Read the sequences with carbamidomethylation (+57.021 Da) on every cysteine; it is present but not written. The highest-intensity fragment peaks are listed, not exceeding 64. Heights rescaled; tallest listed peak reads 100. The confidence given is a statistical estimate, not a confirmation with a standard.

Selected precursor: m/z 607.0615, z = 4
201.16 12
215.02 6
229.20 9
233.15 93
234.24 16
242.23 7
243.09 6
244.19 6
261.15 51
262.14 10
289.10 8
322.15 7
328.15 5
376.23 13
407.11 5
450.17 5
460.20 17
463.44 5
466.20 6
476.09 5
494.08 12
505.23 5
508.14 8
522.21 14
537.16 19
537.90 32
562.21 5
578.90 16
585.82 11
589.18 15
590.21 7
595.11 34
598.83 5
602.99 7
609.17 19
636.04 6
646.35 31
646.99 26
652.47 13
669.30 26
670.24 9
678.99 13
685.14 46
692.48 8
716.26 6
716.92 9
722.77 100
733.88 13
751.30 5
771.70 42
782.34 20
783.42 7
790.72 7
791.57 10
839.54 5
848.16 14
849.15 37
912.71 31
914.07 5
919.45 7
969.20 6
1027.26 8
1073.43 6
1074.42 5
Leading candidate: LFIDIKDNYDDGPHLFTVFR
Confidence in the match: near certain
Close rivals: n/a
Mods: none | Calculated monoisotopic mass: 2424.2114 Da | Precursor mass error: +2.3 ppm | Share of listed intensity explained: 57% | Bonds covered: 15 of 19 | Source protein: SPbeta prophage-derived uncharacterized protein YopA (yopA, O31937) | Position in protein: 353-372 | Species: Bacillus subtilis
Annotation:
| m/z | ion |
|---|---|
| 322.15 | y2 |
| 522.21 | y4 |
| 669.30 | y5 |
| 782.34 | y6 |
| 919.45 | y7 |
| 460.20 | y7++ |
| 1073.43 | y9 |
| 537.16 | y9++ |
| 595.11 | y10++ |
| 652.47 | y11++ |
| 733.88 | y12++ |
| 790.72 | y13++ |
| 848.16 | y14++ |
| 912.71 | y15++ |
| 969.20 | y16++ |
| 646.35 | y16+++ |
| 722.77 | y18+++ |
| 771.70 | y19+++ |
| 261.15 | b2 |
| 505.23 | y4-NH3 |
| 585.82 | y10-H2O++ |
| 233.15 | a2 |
| 670.24 | y5 isotope |
| 783.42 | y6 isotope |

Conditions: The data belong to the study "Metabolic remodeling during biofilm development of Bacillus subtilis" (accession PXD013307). Origin (species): Bacillus subtilis subsp. subtilis NCIB 3610 = ATCC 6051 = DSM 10. Recorded for this sample: strain: NCIB 3610; material: pellicle biofilm cells; time: 32 h. Protease for the digest: trypsin. MS/MS fragmentation: HCD. Fragment masses are of low resolution, good to about 0.5 m/z.